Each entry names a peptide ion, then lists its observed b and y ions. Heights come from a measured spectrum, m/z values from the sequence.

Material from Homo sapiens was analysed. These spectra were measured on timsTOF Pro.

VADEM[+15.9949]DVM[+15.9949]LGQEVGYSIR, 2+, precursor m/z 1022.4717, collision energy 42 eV
pico 286.140 intens. 46 b(3)
pico 375.235 intens. 100 y(3)
pico 415.182 intens. 57 b(4)
pico 538.298 intens. 31 y(4)
pico 562.218 intens. 38 b(5)
pico 595.320 intens. 49 y(5)
pico 677.245 intens. 41 b(6)
pico 694.388 intens. 52 y(6)
pico 776.313 intens. 46 b(7)
pico 823.431 intens. 65 y(7)
pico 923.349 intens. 45 b(8)
pico 1008.511 intens. 68 y(9)
pico 1036.433 intens. 48 b(9)
pico 1093.454 intens. 24 b(10)
pico 1121.595 intens. 41 y(10)
pico 1221.513 intens. 19 b(11)
pico 1268.630 intens. 52 y(11)
pico 1449.624 intens. 10 b(13)
pico 1482.726 intens. 50 y(13)

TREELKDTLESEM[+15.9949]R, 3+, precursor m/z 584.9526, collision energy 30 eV
pico 322.154 intens. 52 y(2)
pico 387.199 intens. 57 b(3)
pico 436.727 intens. 56 b(7)²⁺
pico 451.197 intens. 65 y(3)
pico 487.251 intens. 100 b(8)²⁺
pico 516.241 intens. 77 b(4)
pico 538.229 intens. 59 y(4)
pico 543.793 intens. 52 b(9)²⁺
pico 562.766 intens. 33 y(9)²⁺
pico 608.314 intens. 39 b(10)²⁺
pico 629.325 intens. 59 b(5)
pico 651.830 intens. 58 b(11)²⁺
pico 667.272 intens. 35 y(5)
pico 716.352 intens. 24 b(12)²⁺
pico 748.351 intens. 44 y(12)²⁺
pico 757.420 intens. 75 b(6)
pico 780.356 intens. 55 y(6)
pico 789.869 intens. 38 b(13)²⁺
pico 872.447 intens. 16 b(7)
pico 881.403 intens. 31 y(7)
pico 973.495 intens. 23 b(8)
pico 996.430 intens. 22 y(8)
pico 1086.579 intens. 24 b(9)
pico 1215.622 intens. 14 b(10)

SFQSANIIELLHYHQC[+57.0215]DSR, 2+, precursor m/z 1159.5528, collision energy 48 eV
pico 262.151 intens. 13 y(2)
pico 363.166 intens. 30 b(3)
pico 635.278 intens. 100 b(6)
pico 665.267 intens. 32 y(5)
pico 748.362 intens. 71 b(7)
pico 802.326 intens. 14 y(6)
pico 965.389 intens. 66 y(7)
pico 990.489 intens. 62 b(9)
pico 1103.573 intens. 32 b(10)
pico 1215.532 intens. 92 y(9)
pico 1353.716 intens. 29 b(12)

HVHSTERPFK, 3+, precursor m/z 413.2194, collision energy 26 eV
pico 237.135 intens. 27 b(2)
pico 274.171 intens. 23 y(4)²⁺
pico 294.181 intens. 23 y(2)
pico 346.162 intens. 25 b(6)²⁺
pico 374.194 intens. 33 b(3)
pico 389.216 intens. 22 y(6)²⁺
pico 391.234 intens. 20 y(3)
pico 424.212 intens. 27 b(7)²⁺
pico 432.732 intens. 24 y(7)²⁺
pico 472.738 intens. 38 b(8)²⁺
pico 501.262 intens. 11 y(8)²⁺
pico 546.273 intens. 39 b(9)²⁺
pico 547.335 intens. 23 y(4)
pico 550.796 intens. 20 y(9)²⁺
pico 676.378 intens. 22 y(5)
pico 691.316 intens. 8 b(6)
pico 777.425 intens. 51 y(6)
pico 847.417 intens. 16 b(7)
pico 864.457 intens. 100 y(7)
pico 1001.516 intens. 9 y(8)

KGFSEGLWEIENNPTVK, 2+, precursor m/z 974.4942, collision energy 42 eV
pico 246.181 intens. 51 y(2)
pico 333.192 intens. 65 b(3)
pico 347.229 intens. 37 y(3)
pico 420.224 intens. 28 b(4)
pico 444.282 intens. 65 y(4)
pico 549.267 intens. 57 b(5)
pico 558.325 intens. 77 y(5)
pico 606.288 intens. 44 b(6)
pico 672.367 intens. 40 y(6)
pico 719.372 intens. 100 b(7)
pico 801.410 intens. 63 y(7)
pico 905.452 intens. 25 b(8)
pico 914.494 intens. 23 y(8)
pico 1034.494 intens. 21 b(9)
pico 1043.537 intens. 27 y(9)
pico 1147.578 intens. 46 b(10)
pico 1229.616 intens. 25 y(10)
pico 1276.621 intens. 20 b(11)
pico 1390.664 intens. 24 b(12)
pico 1504.707 intens. 36 b(13)

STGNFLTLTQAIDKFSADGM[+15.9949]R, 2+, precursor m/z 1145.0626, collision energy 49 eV
pico 379.176 intens. 100 y(3)
pico 507.220 intens. 66 b(5)
pico 565.240 intens. 56 y(5)
pico 620.304 intens. 78 b(6)
pico 652.272 intens. 64 y(6)
pico 799.340 intens. 64 y(7)
pico 927.435 intens. 91 y(8)
pico 935.483 intens. 95 b(9)
pico 1362.690 intens. 75 b(13)

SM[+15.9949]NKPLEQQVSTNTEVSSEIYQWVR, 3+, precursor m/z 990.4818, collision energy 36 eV
pico 274.187 intens. 78 y(2)
pico 408.700 intens. 92 b(7)²⁺
pico 460.267 intens. 52 y(3)
pico 477.213 intens. 17 b(4)
pico 536.758 intens. 35 b(9)²⁺
pico 574.265 intens. 19 b(5)
pico 586.292 intens. 59 b(10)²⁺
pico 588.325 intens. 100 y(4)
pico 629.808 intens. 46 b(11)²⁺
pico 633.828 intens. 68 y(10)²⁺
pico 680.332 intens. 62 b(12)²⁺
pico 687.349 intens. 47 b(6)
pico 737.354 intens. 55 b(13)²⁺
pico 748.873 intens. 46 y(12)²⁺
pico 751.389 intens. 98 y(5)
pico 787.878 intens. 69 b(14)²⁺
pico 805.894 intens. 57 y(13)²⁺
pico 816.392 intens. 16 b(7)
pico 852.399 intens. 55 b(15)²⁺
pico 864.473 intens. 59 y(6)
pico 899.934 intens. 50 y(15)²⁺
pico 901.933 intens. 42 b(16)²⁺
pico 944.451 intens. 37 b(8)
pico 945.449 intens. 68 b(17)²⁺
pico 988.965 intens. 59 b(18)²⁺
pico 993.515 intens. 65 y(7)
pico 1013.497 intens. 34 y(17)²⁺
pico 1053.486 intens. 78 b(19)²⁺
pico 1072.509 intens. 20 b(9)
pico 1080.547 intens. 18 y(8)
pico 1110.028 intens. 53 b(20)²⁺
pico 1142.048 intens. 31 y(19)²⁺
pico 1167.579 intens. 28 y(9)
pico 1171.578 intens. 36 b(10)
pico 1191.560 intens. 44 b(21)²⁺
pico 1255.589 intens. 37 b(22)²⁺
pico 1348.629 intens. 54 b(23)²⁺
pico 1395.690 intens. 26 y(11)
pico 1398.163 intens. 18 b(24)²⁺
pico 1496.738 intens. 22 y(12)

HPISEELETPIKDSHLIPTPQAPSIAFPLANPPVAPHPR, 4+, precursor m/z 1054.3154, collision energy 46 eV
pico 272.172 intens. 55 y(2)
pico 387.224 intens. 32 y(7)²⁺
pico 435.751 intens. 100 y(8)²⁺
pico 492.772 intens. 60 y(9)²⁺
pico 506.283 intens. 17 y(4)
pico 577.320 intens. 24 y(5)
pico 633.359 intens. 21 y(12)²⁺
pico 676.389 intens. 29 y(6)
pico 693.320 intens. 17 b(6)
pico 706.893 intens. 62 y(13)²⁺
pico 773.442 intens. 32 y(7)
pico 870.494 intens. 42 y(8)
pico 913.968 intens. 40 b(16)²⁺
pico 926.515 intens. 39 y(18)²⁺
pico 935.447 intens. 19 b(8)
pico 970.510 intens. 63 b(17)²⁺
pico 984.537 intens. 14 y(9)
pico 1036.495 intens. 26 b(9)
pico 1055.574 intens. 45 y(10)
pico 1069.560 intens. 36 b(19)²⁺
pico 1138.121 intens. 43 y(22)²⁺
pico 1168.659 intens. 47 y(11)
pico 1217.634 intens. 38 b(22)²⁺
pico 1265.711 intens. 20 y(12)
pico 1309.677 intens. 42 b(24)²⁺
pico 1363.250 intens. 37 y(26)²⁺
pico 1401.737 intens. 22 b(26)²⁺
pico 1412.780 intens. 29 y(13)
pico 1475.271 intens. 24 b(27)²⁺
pico 1580.340 intens. 27 b(29)²⁺

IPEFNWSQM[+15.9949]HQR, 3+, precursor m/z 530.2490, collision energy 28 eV
pico 303.178 intens. 15 y(2)
pico 401.685 intens. 84 y(6)²⁺
pico 440.236 intens. 100 y(3)
pico 587.272 intens. 43 y(4)
pico 625.280 intens. 70 y(9)²⁺
pico 715.330 intens. 95 y(5)
pico 802.362 intens. 56 y(6)
pico 1249.553 intens. 78 y(9)

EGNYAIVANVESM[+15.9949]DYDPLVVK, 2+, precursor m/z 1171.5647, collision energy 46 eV
pico 246.181 intens. 62 y(2)
pico 345.250 intens. 49 y(3)
pico 464.178 intens. 23 b(4)
pico 535.215 intens. 64 b(5)
pico 555.386 intens. 55 y(5)
pico 648.299 intens. 100 b(6)
pico 670.413 intens. 55 y(6)
pico 747.367 intens. 65 b(7)
pico 818.404 intens. 41 b(8)
pico 932.447 intens. 35 b(9)
pico 948.504 intens. 17 y(8)
pico 1031.516 intens. 33 b(10)
pico 1095.539 intens. 8 y(9)
pico 1160.558 intens. 43 b(11)
pico 1182.571 intens. 43 y(10)
pico 1311.614 intens. 63 y(11)
pico 1410.682 intens. 48 y(12)
pico 1524.725 intens. 33 y(13)
pico 1595.762 intens. 34 y(14)

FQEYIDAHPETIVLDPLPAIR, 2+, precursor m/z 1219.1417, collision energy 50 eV
pico 456.293 intens. 85 y(4)
pico 568.240 intens. 74 b(4)
pico 666.430 intens. 82 y(6)
pico 681.324 intens. 37 b(5)
pico 781.457 intens. 100 y(7)
pico 796.351 intens. 59 b(6)
pico 867.388 intens. 57 b(7)
pico 894.541 intens. 68 y(8)
pico 993.609 intens. 41 y(9)
pico 1004.447 intens. 90 b(8)
pico 1433.836 intens. 93 y(13)

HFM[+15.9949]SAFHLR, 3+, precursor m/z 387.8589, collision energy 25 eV
pico 213.135 intens. 75 y(3)²⁺
pico 285.135 intens. 76 b(2)
pico 288.203 intens. 62 y(2)
pico 365.703 intens. 75 y(6)²⁺
pico 425.262 intens. 100 y(3)
pico 432.170 intens. 55 b(3)
pico 519.202 intens. 52 b(4)
pico 572.330 intens. 33 y(4)
pico 643.367 intens. 36 y(5)
pico 730.399 intens. 9 y(6)
pico 877.435 intens. 38 y(7)

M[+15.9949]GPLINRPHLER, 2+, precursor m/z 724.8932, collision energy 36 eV
pico 302.117 intens. 100 b(3)
pico 304.162 intens. 74 y(2)
pico 415.201 intens. 47 b(4)
pico 417.246 intens. 18 y(3)
pico 528.285 intens. 45 b(5)
pico 642.328 intens. 77 b(6)
pico 651.357 intens. 87 y(5)
pico 798.429 intens. 47 b(7)
pico 895.482 intens. 50 b(8)
pico 921.501 intens. 73 y(7)
pico 1145.625 intens. 16 b(10)
pico 1274.667 intens. 77 b(11)